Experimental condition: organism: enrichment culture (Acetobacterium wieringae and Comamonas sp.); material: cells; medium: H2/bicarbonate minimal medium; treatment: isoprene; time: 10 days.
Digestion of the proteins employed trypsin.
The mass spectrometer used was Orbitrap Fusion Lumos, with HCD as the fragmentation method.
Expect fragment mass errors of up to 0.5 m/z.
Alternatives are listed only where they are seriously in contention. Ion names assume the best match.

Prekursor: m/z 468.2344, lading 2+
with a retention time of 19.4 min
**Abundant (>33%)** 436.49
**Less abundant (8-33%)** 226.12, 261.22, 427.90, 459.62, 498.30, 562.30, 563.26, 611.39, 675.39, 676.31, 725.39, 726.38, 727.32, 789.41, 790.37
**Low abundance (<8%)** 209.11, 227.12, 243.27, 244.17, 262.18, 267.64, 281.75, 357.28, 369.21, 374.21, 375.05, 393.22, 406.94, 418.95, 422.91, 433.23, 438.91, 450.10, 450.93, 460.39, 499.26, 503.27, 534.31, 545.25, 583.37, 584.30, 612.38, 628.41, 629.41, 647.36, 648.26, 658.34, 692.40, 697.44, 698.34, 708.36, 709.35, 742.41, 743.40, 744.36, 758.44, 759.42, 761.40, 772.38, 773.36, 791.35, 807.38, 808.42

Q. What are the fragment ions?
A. 261.22 y2 +NK, 374.21 y3 +I, 433.23 b3 +RM[Oxidation]E, 562.30 b4 +E, 675.39 b5 +I, 789.41 b6 +N, 244.17 y2-NH3, 534.31 a4, 647.36 a5, 459.62 parent-H2O²⁺, 563.26 b4 13C, 676.31 b5 13C

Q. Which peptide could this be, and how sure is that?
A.
#1 RM[Oxidation]EEINK (confidence 95%)

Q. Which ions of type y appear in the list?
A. y2 and y3.